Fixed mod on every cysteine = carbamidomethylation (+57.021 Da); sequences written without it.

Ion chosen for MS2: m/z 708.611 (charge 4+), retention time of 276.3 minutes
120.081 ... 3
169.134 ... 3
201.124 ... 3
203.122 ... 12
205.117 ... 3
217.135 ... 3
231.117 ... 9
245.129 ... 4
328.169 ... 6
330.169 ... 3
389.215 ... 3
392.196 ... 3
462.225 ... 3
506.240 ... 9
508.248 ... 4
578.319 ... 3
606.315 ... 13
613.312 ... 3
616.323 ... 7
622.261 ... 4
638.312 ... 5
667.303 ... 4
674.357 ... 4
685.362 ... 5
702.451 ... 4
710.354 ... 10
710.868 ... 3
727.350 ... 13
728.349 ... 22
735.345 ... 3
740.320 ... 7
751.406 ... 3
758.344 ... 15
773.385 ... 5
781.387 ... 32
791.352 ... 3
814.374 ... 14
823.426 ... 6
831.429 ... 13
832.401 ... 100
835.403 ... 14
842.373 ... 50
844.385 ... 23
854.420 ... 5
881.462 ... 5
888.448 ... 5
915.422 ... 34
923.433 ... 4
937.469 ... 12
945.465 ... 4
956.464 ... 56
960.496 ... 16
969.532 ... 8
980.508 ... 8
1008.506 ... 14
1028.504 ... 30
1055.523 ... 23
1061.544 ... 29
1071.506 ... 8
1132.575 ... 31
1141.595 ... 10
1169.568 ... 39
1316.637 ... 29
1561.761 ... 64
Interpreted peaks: {"y4": 462.225, "y5": 622.261, "y6": 735.345, "y7": 832.401, "y8": 960.496, "y9": 1061.544, "y10": 1132.575, "y11²⁺": 616.323, "y13²⁺": 710.354, "y15²⁺": 831.429, "b2": 201.124, "b7": 758.344, "b10": 1071.506, "y7-H2O": 814.374, "b7-H2O": 740.320}
Interpretation: SLNDEQALAEVLESTVATKPLCTEGR (99%)
Theoretical neutral mass: 2830.4019 Da
Explained intensity: 30%
Bond coverage: 13 of 25
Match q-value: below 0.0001
Protein: CCT-theta (BN1205_035610, A0A125YSE3)
Species: Toxoplasma gondii
Precursor neutral mass: 2830.415 Da

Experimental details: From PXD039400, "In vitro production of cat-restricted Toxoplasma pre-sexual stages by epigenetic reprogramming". The study covers Homo sapiens and Toxoplasma gondii RH. Sample details: strain: RH AP2XII-1 mAID / AP2XI-2 mAID; material: infected human foreskin fibroblast cells; genotype: AP2XII-1 and AP2XI-2 conditional double knockdown (auxin-inducible degron); treatment: indole-3-acetic acid (AP2 depletion); time: 48 h; medium: DMEM with 10% fetal bovine serum. Enzyme used for proteolysis: trypsin. MS/MS acquired on Q Exactive HF.